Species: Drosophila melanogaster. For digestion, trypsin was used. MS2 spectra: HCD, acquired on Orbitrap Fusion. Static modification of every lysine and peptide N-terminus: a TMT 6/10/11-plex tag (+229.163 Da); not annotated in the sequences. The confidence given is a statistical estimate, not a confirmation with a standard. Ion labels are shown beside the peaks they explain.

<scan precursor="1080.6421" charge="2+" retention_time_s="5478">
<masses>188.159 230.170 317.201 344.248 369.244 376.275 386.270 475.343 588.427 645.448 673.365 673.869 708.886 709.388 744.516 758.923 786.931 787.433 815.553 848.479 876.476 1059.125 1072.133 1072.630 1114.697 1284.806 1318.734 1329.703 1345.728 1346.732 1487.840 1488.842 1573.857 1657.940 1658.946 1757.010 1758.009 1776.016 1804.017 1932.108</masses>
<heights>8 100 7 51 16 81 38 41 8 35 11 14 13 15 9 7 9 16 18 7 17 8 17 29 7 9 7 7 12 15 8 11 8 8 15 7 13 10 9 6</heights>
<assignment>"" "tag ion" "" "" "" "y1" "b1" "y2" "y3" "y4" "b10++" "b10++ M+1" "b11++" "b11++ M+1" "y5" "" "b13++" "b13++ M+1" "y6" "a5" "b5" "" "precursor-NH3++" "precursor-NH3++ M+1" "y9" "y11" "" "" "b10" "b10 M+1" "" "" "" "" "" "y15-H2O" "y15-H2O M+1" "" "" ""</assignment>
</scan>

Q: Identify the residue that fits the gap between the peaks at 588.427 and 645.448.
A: The step is 57.021; glycine (G) has residue mass 57.021 and matches it.

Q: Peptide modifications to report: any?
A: No, none.

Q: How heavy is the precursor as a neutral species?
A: The expression (m/z − 1.00728) × 2 evaluates to 2159.270 Da.

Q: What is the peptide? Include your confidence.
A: {"RPYTEGLGLEAVGIVK": "99%"}

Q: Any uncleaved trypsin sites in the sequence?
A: None present.

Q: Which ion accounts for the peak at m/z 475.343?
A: Peak m/z 475.343 -> y2: the last 2 residues (VK), charge 1+.

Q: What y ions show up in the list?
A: y1, y2, y3, y4, y5, y6, y9 and y11.